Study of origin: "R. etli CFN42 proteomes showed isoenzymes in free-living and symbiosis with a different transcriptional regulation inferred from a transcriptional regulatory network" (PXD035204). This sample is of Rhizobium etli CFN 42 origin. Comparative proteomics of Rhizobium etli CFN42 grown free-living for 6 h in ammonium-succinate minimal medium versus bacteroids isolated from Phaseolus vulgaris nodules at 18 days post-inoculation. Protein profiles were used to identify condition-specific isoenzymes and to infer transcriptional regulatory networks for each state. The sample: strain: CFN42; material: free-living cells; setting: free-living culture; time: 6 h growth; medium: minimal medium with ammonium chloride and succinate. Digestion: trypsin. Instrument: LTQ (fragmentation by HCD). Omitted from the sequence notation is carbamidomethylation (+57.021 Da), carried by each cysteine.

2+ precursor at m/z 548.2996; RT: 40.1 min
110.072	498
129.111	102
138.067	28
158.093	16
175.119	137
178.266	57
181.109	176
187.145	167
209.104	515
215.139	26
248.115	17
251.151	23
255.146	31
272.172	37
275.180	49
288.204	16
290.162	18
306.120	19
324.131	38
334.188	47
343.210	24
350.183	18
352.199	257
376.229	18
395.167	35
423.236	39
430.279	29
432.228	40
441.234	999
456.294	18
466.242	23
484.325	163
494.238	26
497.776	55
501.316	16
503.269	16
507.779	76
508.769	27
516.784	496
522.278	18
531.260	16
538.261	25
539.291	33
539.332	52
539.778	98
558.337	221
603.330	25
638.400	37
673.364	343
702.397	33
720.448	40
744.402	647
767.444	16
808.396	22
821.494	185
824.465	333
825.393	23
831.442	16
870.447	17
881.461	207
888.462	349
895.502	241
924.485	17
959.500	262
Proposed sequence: HLTAENLAAR (prob. 0.98)
PTMs: none
Chemical formula: C46H78N16O15
Calculated mass: 1094.5833 Da
Intensity explained: 27%
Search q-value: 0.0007
Protein: Cytochrome c biogenesis ATP-binding export protein CcmA (ccmA, Q2K396)
Taxon: Rhizobium etli
Order taken from the database: H1-L2, E5-N6, L7-A9
Fragment matches:
- 110.072: immonium H
- 158.093: y1-NH3
- 175.119: y1
- 251.151: b2
- 334.188: b3-H2O
- 352.199: b3
- 423.236: b4
- 430.279: y4
- 539.291: precursor-H2O 2+
- 673.364: y6
- 744.402: y7
Another precursor seems to contribute: HAGEVM(ox)LAPR (2+, m/z 548.78): b2 209.104, y2 272.172, y3 343.210, b4 395.167, y4 456.294, b5 494.238, y5 603.330, y6 702.397, b8 825.393, y7 831.442, y8 888.462, y9 959.500